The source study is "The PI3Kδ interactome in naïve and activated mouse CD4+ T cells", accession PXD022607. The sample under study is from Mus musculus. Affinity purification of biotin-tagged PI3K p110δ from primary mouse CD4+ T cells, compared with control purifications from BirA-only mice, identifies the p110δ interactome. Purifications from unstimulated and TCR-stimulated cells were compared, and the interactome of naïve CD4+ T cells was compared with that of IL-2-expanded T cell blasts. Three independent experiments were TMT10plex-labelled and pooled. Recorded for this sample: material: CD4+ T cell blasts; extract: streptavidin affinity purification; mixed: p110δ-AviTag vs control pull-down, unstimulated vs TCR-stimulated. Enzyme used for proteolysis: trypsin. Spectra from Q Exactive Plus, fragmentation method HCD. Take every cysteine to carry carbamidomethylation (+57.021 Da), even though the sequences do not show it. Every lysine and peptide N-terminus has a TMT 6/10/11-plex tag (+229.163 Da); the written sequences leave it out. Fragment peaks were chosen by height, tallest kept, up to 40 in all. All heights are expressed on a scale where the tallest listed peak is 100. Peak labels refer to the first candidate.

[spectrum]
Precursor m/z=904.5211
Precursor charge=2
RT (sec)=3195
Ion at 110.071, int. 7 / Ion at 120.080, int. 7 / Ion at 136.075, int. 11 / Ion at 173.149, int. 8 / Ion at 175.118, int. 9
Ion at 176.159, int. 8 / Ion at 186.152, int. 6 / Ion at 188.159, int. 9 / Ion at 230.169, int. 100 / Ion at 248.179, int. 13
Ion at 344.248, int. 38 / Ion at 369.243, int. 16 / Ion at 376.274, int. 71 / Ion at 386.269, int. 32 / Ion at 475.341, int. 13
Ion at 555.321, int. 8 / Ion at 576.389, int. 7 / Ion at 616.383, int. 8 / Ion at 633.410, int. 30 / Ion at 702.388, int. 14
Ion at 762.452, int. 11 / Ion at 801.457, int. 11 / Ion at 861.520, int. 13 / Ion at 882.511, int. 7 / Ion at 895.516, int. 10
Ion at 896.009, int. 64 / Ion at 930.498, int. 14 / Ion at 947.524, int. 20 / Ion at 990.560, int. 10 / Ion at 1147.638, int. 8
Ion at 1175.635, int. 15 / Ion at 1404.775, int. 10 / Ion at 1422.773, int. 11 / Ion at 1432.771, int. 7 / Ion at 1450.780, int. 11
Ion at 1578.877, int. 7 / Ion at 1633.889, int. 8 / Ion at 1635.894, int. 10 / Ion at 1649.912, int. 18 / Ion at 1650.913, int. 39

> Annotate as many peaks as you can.
376.274 -> y1 +K, 475.341 -> y2 +V, 576.389 -> y3 +T, 633.410 -> y4 +G, 762.452 -> y5 +E, 861.520 -> y6 +V, 990.560 -> y7 +E, 1422.773 -> y10 +WFV, 386.269 -> b1 +R, 947.524 -> b5, 1175.635 -> b7 +VE, 1432.771 -> b10 +GTV, 616.383 -> y4-NH3, 1404.775 -> y10-H2O, 555.321 -> b2-NH3, 702.388 -> b3-NH3, 801.457 -> b4-NH3, 930.498 -> b5-NH3, 1147.638 -> a7, 895.516 -> parent-H2O²⁺, 896.009 -> parent-NH3²⁺, 120.080 -> immonium F, 230.169 -> intact tag

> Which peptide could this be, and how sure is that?
1. RWFVEVEGTVK 99%

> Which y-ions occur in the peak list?
y1, y2, y3, y4, y5, y6, y7 and y10.

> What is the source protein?
Acetyl-CoA carboxylase 1 (Acaca, Q5SWU9), residues 2249 to 2259.